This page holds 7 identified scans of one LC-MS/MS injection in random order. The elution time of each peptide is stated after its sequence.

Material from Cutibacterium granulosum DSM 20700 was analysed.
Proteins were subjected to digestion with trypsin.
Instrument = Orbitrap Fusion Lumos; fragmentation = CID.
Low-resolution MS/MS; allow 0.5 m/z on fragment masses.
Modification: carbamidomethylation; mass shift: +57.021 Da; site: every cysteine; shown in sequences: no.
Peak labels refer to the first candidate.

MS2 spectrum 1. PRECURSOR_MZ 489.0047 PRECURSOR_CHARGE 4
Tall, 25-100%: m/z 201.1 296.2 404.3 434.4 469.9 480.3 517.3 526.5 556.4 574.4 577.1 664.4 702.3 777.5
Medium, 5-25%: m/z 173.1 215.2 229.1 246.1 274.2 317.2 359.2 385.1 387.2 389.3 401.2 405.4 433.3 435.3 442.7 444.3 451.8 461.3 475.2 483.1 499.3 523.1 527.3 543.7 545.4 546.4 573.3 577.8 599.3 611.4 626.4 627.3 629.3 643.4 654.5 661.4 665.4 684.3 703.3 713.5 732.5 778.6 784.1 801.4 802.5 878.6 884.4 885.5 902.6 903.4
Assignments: y(7)++ = 434.4; y(8)++ = 469.9; y(9)++ = 526.5; y(10)++ = 577.1; y(10)+++ = 385.1; y(11)++ = 626.4; y(14)++ = 784.1; b(3) = 274.2; b(4) = 387.2; b(5) = 444.3; b(6) = 573.3; b(7) = 702.3; b(8) = 801.4; b(9) = 902.6; b(9)++ = 451.8; b(11)++ = 543.7; b(7)-H2O = 684.3; b(9)-H2O = 884.4; b(10)-H2O++ = 499.3; a(3) = 246.1; a(4) = 359.2; b(7) M+1 = 703.3; b(8) M+1 = 802.5; b(9)-H2O M+1 = 885.5; b(9) M+1 = 903.4
Interpretation: ASDIGEEVTLAGWVGHRR
Assignment confidence: near certain, 99%
Competing matches: none close
RT (min): 46.1

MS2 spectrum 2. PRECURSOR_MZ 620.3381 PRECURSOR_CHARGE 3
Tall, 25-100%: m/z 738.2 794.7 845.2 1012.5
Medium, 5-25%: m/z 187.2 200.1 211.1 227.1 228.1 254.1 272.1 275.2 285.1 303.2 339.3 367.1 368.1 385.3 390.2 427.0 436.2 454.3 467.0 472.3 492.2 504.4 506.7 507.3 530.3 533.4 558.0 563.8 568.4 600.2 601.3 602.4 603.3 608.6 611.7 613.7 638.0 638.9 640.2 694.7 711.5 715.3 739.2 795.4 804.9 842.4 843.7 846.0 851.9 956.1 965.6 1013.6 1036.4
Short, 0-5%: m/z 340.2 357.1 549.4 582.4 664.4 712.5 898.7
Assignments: y(2) = 303.2; y(4) = 533.4; y(9)++ = 602.4; y(10)++ = 638.0; y(11)++ = 694.7; y(12)++ = 738.2; y(13)++ = 794.7; y(13)+++ = 530.3; y(14)++ = 845.2; y(14)+++ = 563.8; b(3) = 272.1; b(4) = 385.3; b(5) = 472.3; b(3)-H2O = 254.1; b(4)-H2O = 367.1
Interpretation: GITISIAHIEYQTEKR
Assignment confidence: near certain, 99%
Competing matches: none close
RT (min): 88.4

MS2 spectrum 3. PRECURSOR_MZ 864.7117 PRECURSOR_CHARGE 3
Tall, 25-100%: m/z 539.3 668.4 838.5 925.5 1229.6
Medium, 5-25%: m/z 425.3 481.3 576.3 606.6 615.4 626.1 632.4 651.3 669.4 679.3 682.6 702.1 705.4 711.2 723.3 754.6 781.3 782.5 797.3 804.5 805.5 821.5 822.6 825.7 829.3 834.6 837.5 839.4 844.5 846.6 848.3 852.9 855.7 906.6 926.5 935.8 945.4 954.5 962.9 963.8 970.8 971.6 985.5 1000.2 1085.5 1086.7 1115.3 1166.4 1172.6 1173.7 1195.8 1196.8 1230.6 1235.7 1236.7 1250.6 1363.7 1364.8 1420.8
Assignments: y(3) = 425.3; y(4) = 539.3; y(5) = 668.4; y(6) = 781.3; y(7) = 838.5; y(8) = 925.5; y(9) = 1085.5; y(10) = 1172.6; y(11) = 1229.6; y(11)++ = 615.4; y(14)++ = 804.5; y(16)++ = 935.8; y(17)++ = 1000.2; y(20)++ = 1195.8; b(4) = 481.3; b(6) = 723.3; b(8) = 985.5; b(10) = 1250.6; b(10)++ = 626.1; b(11) = 1363.7; b(11)++ = 682.6; b(12) = 1420.8; b(12)++ = 711.2; b(13)++ = 754.6; b(14)++ = 834.6; b(16)++ = 906.6; b(17)++ = 962.9; y(5)-NH3 = 651.3; y(7)-NH3 = 821.5; b(5)-H2O = 576.3; b(6)-H2O = 705.4; y(5) M+1 = 669.4; y(6) M+1 = 782.5; y(7) M+1 = 839.4; y(8) M+1 = 926.5; y(9) M+1 = 1086.7; y(11) M+1 = 1230.6; b(11) M+1 = 1364.8
Interpretation: TTYDLEMMHQIGSCSGIENYSR
Assignment confidence: near certain, 99%
Competing matches: none close
RT (min): 56.2

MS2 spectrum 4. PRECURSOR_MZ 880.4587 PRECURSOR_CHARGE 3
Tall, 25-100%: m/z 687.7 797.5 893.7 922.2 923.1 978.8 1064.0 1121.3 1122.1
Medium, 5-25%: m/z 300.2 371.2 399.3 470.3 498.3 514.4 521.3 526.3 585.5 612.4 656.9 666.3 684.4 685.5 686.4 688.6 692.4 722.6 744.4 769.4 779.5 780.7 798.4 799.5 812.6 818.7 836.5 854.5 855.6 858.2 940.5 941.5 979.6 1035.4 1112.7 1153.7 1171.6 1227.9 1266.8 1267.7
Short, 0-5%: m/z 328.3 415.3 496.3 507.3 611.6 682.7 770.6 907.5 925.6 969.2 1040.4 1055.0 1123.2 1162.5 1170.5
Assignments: y(4) = 507.3; y(9) = 940.5; y(11)++ = 585.5; y(13)++ = 687.7; y(16)++ = 858.2; y(17)++ = 893.7; y(18)++ = 922.2; y(19)++ = 978.8; y(21)++ = 1064.0; y(22)++ = 1121.3; b(3) = 300.2; b(4) = 399.3; b(5) = 514.4; b(7) = 684.4; b(8) = 797.5; b(9) = 854.5; b(10) = 925.6; b(12) = 1153.7; b(13) = 1266.8; y(7)-NH3 = 769.4; b(7)-H2O = 666.3; b(8)-H2O = 779.5; b(9)-H2O = 836.5; b(10)-H2O = 907.5; b(7) M+1 = 685.5; y(7)-NH3 M+1 = 770.6; b(8) M+1 = 798.4; b(9) M+1 = 855.6; y(9) M+1 = 941.5; b(13) M+1 = 1267.7
Interpretation: GELVDGLLGADLIGFQTPGAAHNFAR
Assignment confidence: near certain, 99%
Competing matches: none close
RT (min): 71.9

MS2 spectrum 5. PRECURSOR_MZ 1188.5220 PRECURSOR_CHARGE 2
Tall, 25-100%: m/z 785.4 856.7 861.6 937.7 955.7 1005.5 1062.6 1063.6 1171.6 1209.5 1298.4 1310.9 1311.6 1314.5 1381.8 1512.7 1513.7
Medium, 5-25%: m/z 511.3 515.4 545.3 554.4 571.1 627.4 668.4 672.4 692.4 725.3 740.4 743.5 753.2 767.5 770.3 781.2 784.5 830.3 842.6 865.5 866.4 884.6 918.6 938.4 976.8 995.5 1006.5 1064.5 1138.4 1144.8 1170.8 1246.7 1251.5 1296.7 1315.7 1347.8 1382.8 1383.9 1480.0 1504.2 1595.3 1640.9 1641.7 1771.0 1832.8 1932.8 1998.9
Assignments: y(5) = 545.3; y(6) = 692.4; y(9) = 1005.5; y(10) = 1062.6; y(11) = 1209.5; y(12) = 1310.9; y(13) = 1381.8; y(14) = 1512.7; y(15) = 1640.9; y(17) = 1932.8; b(7) = 995.5; b(10) = 1314.5; b(17)-NH3 = 1998.9; y(9) M+1 = 1006.5; y(10) M+1 = 1063.6; b(10) M+1 = 1315.7; y(13) M+1 = 1382.8; y(14) M+1 = 1513.7; y(15) M+1 = 1641.7
Interpretation: WQEYEQMATM(ox)GPESFAIDAR
Assignment confidence: near certain, 99%
Competing matches: none close
RT (min): 62.3

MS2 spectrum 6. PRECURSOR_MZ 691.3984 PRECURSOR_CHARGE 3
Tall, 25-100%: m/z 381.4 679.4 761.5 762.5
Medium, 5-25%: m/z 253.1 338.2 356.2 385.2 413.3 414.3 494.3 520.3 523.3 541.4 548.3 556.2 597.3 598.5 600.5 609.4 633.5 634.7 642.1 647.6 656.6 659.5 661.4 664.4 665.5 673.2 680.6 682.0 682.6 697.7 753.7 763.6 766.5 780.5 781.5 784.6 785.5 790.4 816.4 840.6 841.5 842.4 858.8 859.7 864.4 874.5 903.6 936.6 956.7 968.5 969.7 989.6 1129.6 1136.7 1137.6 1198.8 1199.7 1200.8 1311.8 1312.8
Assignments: y(4) = 494.3; y(6) = 664.4; y(7) = 761.5; y(7)++ = 381.4; y(8) = 874.5; y(9) = 989.6; y(10) = 1136.7; y(13)++ = 697.7; b(3) = 356.2; b(6) = 679.4; b(7) = 780.5; b(9) = 936.6; b(11) = 1198.8; b(12) = 1311.8; b(12)++ = 656.6; b(16)++ = 840.6; y(11)-H2O++ = 609.4; b(3)-H2O = 338.2; b(5)-H2O = 548.3; y(6) M+1 = 665.5; b(6) M+1 = 680.6; y(7) M+1 = 762.5; b(11) M+1 = 1199.7; b(12) M+1 = 1312.8
Interpretation: EILPLLTGVFDLPGLTM(ox)VK
Assignment confidence: near certain, 99%
Competing matches: none close
RT (min): 80.6

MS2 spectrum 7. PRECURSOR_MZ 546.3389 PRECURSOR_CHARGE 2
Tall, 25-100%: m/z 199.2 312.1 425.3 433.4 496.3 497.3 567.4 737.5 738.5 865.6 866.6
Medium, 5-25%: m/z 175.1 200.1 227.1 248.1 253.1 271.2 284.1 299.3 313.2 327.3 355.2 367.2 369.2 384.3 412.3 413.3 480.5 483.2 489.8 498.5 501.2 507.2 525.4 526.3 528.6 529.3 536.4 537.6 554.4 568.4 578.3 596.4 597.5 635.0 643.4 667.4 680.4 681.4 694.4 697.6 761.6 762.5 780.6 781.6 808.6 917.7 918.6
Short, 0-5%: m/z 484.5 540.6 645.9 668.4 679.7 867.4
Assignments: y(1) = 175.1; y(2) = 312.1; y(3) = 425.3; y(4) = 496.3; y(5) = 567.4; y(6) = 680.4; y(7) = 737.5; y(7)++ = 369.2; y(8) = 808.6; y(9) = 865.6; y(9)++ = 433.4; y(10)++ = 489.8; b(2) = 227.1; b(3) = 284.1; b(4) = 355.2; b(5) = 412.3; b(6) = 525.4; b(7) = 596.4; b(8) = 667.4; b(9) = 780.6; b(10) = 917.7; b(7)-H2O = 578.3; b(9)-H2O = 762.5; a(2) = 199.2; a(4) = 327.3; a(5) = 384.3; prec-H2O++ = 537.6; b(6) M+1 = 526.3; y(5) M+1 = 568.4; b(7) M+1 = 597.5; b(8) M+1 = 668.4; y(6) M+1 = 681.4; y(7) M+1 = 738.5; y(9) M+1 = 866.6; b(10) M+1 = 918.6
Interpretation: LIGAGLAAIHR
Assignment confidence: near certain, 99%
Competing matches: none close
RT (min): 34.5